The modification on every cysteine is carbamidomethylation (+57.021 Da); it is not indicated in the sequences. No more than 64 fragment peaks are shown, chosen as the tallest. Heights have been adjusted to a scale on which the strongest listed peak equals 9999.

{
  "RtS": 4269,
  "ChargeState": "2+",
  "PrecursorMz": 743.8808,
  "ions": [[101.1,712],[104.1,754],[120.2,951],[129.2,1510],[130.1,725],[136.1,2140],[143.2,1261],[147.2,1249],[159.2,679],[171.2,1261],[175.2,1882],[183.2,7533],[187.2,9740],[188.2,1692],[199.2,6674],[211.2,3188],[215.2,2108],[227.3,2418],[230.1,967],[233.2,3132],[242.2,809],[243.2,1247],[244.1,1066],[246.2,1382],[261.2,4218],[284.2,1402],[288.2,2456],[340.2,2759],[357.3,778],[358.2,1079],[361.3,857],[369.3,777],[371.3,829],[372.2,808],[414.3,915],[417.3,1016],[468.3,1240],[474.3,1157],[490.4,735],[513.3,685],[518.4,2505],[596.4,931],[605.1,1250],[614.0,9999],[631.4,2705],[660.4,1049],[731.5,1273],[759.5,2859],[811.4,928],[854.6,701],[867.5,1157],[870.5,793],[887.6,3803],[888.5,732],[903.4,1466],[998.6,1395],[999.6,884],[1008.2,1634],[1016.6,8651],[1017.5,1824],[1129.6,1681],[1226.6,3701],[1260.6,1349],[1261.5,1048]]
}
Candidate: MEPIEQQLTELR
Probability: 99%
Modified residues: none | Elemental formula: C63H107N17O22S | Precursor error: -1.8 ppm | Share of listed intensity explained: 45% | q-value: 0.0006 | Measured neutral mass: 1485.747 Da
Annotation:
- 175.2: y1
- 233.2: a2
- 243.2: b2-H2O
- 261.2: b2
- 288.2: y2
- 340.2: b3-H2O
- 358.2: b3
- 417.3: y3
- 518.4: y4
- 614.0: y10(2+)
- 631.4: y5
- 759.5: y6
- 870.5: y7-NH3
- 887.6: y7
- 888.5: y7 M+1
- 998.6: y8-H2O
- 1016.6: y8
- 1017.5: y8 M+1
- 1129.6: y9
- 1226.6: y10

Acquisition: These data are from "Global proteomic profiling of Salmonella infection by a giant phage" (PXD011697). Material from Salmonella phage SPN3US was analysed. Conditions of this sample: material: cells; medium: M9CA medium with glucose. For digestion, trypsin was used. Spectrometer: Orbitrap Fusion Lumos. Fragment m/z values are accurate only to about 0.5.